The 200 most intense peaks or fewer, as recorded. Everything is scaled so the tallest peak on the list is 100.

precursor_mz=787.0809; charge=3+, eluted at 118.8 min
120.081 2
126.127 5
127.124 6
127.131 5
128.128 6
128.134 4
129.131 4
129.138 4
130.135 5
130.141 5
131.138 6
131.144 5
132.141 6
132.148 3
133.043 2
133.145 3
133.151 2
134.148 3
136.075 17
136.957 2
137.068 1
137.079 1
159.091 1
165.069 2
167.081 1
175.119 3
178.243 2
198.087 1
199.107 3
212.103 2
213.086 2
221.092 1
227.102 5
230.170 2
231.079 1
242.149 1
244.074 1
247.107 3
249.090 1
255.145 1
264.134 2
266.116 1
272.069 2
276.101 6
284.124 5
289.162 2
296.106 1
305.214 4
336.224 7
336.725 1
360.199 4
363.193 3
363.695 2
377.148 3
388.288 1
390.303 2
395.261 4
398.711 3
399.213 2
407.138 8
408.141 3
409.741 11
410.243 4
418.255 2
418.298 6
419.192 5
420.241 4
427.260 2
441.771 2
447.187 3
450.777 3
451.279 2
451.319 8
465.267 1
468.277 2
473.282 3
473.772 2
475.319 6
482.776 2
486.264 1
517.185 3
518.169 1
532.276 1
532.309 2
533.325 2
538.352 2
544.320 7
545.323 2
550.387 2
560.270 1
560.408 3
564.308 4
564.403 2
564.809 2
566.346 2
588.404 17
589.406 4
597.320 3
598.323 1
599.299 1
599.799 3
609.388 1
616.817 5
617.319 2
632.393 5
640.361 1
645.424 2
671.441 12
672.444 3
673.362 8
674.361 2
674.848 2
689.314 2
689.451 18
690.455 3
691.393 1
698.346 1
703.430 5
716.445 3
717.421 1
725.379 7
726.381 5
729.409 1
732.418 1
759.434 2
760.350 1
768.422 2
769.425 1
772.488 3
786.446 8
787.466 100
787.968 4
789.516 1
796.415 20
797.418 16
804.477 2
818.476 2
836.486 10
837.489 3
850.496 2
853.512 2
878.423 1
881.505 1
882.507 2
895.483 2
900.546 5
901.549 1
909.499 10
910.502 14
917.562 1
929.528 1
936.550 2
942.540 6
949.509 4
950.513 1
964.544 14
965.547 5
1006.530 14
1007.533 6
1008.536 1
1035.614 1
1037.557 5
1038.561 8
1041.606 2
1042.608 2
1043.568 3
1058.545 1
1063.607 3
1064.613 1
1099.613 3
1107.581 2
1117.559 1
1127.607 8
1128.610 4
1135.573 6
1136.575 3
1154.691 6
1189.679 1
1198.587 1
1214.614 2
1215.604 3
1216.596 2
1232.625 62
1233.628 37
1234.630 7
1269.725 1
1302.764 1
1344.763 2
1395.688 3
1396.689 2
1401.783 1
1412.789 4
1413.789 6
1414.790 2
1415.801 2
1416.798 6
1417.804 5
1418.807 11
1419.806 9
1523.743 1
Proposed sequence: [TMTpro]-LGLTM[Oxidation]QYPEGYLEALANR
Conf.: 99%
PTMs: a TMTpro tag on the N-terminus and oxidation on M5
Calculated mass: 2358.2214 Da
Mass error: -0.2 ppm
Explained intensity: 49%
Measured neutral mass: 2358.221 Da
Order not fixed by the main ion series: Y11-L12
Peak assignments: 175.119 is y1, 289.162 is y2, 360.199 is y3, 473.282 is y4, 544.320 is y5, 673.362 is y6, 949.509 is y8, 1006.530 is y9, 1135.573 is y10, 1232.625 is y11, 616.817 is y11^2, 1395.688 is y12, 698.346 is y12^2, 1523.743 is y13, 418.298 is b1, 475.319 is b2, 588.404 is b3, 689.451 is b4, 836.486 is b5, 964.544 is b6, 1127.607 is b7, 1117.559 is y10-H2O, 1214.614 is y11-H2O, 1215.604 is y11-NH3, 671.441 is b4-H2O, 772.488 is b5-CH4SO, 818.476 is b5-H2O, 900.546 is b6-CH4SO, 1063.607 is b7-CH4SO, 390.303 is a1, 560.408 is a3, 936.550 is a6, 1099.613 is a7, 199.107 is internal PE-CO, 221.092 is internal GY, 227.102 is internal PE, 231.079 is internal TM[Oxidation]-H2O, 249.090 is internal TM[Oxidation], 276.101 is internal M[Oxidation]Q, 284.124 is internal PEG, 377.148 is internal TM[Oxidation]Q, 419.192 is internal GLTM[Oxidation], 447.187 is internal YPEG, 560.270 is internal PEGYL, 689.314 is internal PEGYLE, 136.075 is imm Y, 305.214 is whole tag, 126.127 is tag reporter, 127.124 is tag reporter, 127.131 is tag reporter, 128.128 is tag reporter, 128.134 is tag reporter, 129.131 is tag reporter, 129.138 is tag reporter, 130.135 is tag reporter, 130.141 is tag reporter, 131.138 is tag reporter, 131.144 is tag reporter, 132.141 is tag reporter, 132.148 is tag reporter, 133.145 is tag reporter, 133.151 is tag reporter, 134.148 is tag reporter, 137.079 is imm Y+i, 545.323 is y5+i, 589.406 is b3+i, 617.319 is y11^2+i, 672.444 is b4-H2O+i, 674.361 is y6+i, 690.455 is b4+i, 837.489 is b5+i, 901.549 is b6-CH4SO+i, 950.513 is y8+i, 965.547 is b6+i, 1007.533 is y9+i, 1008.536 is y9+2i, 1064.613 is b7-CH4SO+i, 1128.610 is b7+i, 1136.575 is y10+i, 1233.628 is y11+i, 1234.630 is y11+2i, 1396.689 is y12+i

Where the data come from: The specimen is from Homo sapiens. Sample conditions: strain: GSC456; material: glioblastoma stem cells; health: glioblastoma; fraction: 04. enzyme=trypsin. Spectra were acquired by HCD fragmentation; the instrument was Orbitrap Fusion Lumos.